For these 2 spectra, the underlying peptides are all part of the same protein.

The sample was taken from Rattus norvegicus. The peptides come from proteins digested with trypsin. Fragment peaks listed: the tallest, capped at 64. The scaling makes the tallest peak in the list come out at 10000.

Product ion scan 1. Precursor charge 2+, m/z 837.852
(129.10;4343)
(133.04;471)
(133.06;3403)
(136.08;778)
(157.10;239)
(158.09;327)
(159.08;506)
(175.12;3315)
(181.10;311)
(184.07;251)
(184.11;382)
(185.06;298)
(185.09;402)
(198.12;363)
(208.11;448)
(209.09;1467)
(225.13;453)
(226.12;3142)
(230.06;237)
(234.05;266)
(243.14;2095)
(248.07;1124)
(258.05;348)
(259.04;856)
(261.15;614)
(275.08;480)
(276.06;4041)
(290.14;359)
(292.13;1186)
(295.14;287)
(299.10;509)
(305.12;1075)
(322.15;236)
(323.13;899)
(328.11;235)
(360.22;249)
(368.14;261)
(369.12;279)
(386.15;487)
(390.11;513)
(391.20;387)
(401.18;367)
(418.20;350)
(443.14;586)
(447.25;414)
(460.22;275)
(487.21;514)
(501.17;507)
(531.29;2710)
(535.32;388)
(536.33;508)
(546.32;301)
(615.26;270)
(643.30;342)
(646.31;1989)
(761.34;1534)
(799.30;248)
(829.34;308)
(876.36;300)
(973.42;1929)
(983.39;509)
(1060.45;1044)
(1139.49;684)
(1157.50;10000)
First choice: DC[+57.0215]NKPSPDDDIQDR
P(correct): 99%
Assignments: {"y1": 175.12, "y2": 290.14, "y3": 418.20, "y4": 531.29, "y5": 646.31, "y6": 761.34, "y7": 876.36, "y8": 973.42, "y8 2+": 487.21, "y9": 1060.45, "y10": 1157.50, "y11 2+": 643.30, "b2": 276.06, "b3": 390.11, "b5": 615.26, "y1-NH3": 158.09, "y3-NH3": 401.18, "y10-H2O": 1139.49, "b2-H2O": 258.05, "b4-NH3": 501.17, "a2": 248.07, "p-NH3 2+": 829.34, "int PS-CO": 157.10, "int PS": 185.09, "int NK": 243.14, "int C[+57.0215]N": 275.08, "int PDD": 328.11, "int PDDD": 443.14, "immonium C(cam)": 133.04}

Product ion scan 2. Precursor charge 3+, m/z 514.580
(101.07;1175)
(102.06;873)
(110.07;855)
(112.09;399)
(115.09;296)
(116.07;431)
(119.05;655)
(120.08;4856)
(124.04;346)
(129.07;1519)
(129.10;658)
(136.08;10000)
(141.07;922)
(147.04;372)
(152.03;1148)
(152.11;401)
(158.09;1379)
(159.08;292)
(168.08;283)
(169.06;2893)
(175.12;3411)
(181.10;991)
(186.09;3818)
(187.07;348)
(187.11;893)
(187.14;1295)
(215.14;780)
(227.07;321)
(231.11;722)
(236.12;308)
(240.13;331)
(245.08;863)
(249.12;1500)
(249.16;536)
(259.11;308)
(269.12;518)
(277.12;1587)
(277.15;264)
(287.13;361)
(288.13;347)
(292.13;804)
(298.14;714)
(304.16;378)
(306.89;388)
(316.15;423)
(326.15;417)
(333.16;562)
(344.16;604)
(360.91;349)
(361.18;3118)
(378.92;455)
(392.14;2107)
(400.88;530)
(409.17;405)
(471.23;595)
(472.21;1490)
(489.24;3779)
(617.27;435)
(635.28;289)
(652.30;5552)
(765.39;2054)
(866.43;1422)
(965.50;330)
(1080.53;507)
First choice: GQFEDVTLYQGER
P(correct): 99%
Assignments: {"y1": 175.12, "y2": 304.16, "y3": 361.18, "y3 2+": 181.10, "y4": 489.24, "y5": 652.30, "y6": 765.39, "y7": 866.43, "y8": 965.50, "y9": 1080.53, "b2": 186.09, "b3": 333.16, "y2-NH3": 287.13, "y3-NH3": 344.16, "y4-H2O": 471.23, "y4-NH3": 472.21, "y4-H2O 2+": 236.12, "y5-NH3": 635.28, "b2-H2O": 168.08, "b2-NH3": 169.06, "a2": 158.09, "int GE-CO": 159.08, "int GE": 187.07, "int TL-CO": 187.14, "int TL": 215.14, "int ED-H2O": 227.07, "int ED": 245.08, "int FE-CO": 249.12, "int LY-CO": 249.16, "int FE-H2O": 259.11, "int FE": 277.12, "int LY": 277.15, "int YQ": 292.13, "int DVT-H2O": 298.14, "int DVT": 316.15, "int FED": 392.14, "immonium Q": 101.07, "immonium E": 102.06, "immonium R-NH3": 112.09, "immonium F": 120.08, "immonium Y": 136.08}

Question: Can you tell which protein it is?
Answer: Ceruloplasmin (Cp, P13635).

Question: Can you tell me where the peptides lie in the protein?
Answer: DCNKPSPDDDIQDR (355-368), GQFEDVTLYQGER (714-726).

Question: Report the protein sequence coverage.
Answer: The sequence coverage is 27 of 1059 residues, equal to 3%.